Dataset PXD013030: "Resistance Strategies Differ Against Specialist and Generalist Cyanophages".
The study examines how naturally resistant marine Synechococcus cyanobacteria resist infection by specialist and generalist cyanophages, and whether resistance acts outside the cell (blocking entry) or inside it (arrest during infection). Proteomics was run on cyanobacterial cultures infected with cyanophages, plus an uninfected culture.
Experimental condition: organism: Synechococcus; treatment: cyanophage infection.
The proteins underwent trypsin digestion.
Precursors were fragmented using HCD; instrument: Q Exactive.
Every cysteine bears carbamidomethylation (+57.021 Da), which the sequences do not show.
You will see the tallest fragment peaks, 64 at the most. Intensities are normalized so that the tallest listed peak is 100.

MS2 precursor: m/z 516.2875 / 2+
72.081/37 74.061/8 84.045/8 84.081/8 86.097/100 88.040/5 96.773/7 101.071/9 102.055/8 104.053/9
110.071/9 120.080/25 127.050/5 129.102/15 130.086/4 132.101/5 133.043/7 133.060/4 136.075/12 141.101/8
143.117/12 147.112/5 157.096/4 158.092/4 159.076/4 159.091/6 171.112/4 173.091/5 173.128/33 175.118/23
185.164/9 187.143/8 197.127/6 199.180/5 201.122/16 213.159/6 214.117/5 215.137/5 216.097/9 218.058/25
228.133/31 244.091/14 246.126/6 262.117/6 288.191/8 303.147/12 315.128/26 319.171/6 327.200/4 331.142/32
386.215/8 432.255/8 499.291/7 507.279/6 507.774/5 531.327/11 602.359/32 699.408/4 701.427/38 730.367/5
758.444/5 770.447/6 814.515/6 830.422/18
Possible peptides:
1) CGIVALVGSR, 0.50
2) CGIVAVIGSR, 0.30
More than one peptide fits the precursor and some of the fragments.
Measured neutral mass: 1030.560 Da
Peaks accounted for for the leading candidate: {"Imm-V": 72.081, "Imm-L/I": 86.097, "int VG-CO": 129.102, "a1+": 133.043, "int GI-CO": 143.117, "int VG": 157.096, "y1-NH3+": 158.092, "int GI": 171.112, "y1+": 175.118, "int IV-CO": 185.164, "int IV": 213.159, "b2+": 218.058, "a3+": 303.147, "y3+": 319.171, "b3+": 331.142, "prec-H2O++": 507.279, "prec-NH3++": 507.774, "y5+": 531.327, "y6+": 602.359, "y7+": 701.427, "y8+": 814.515}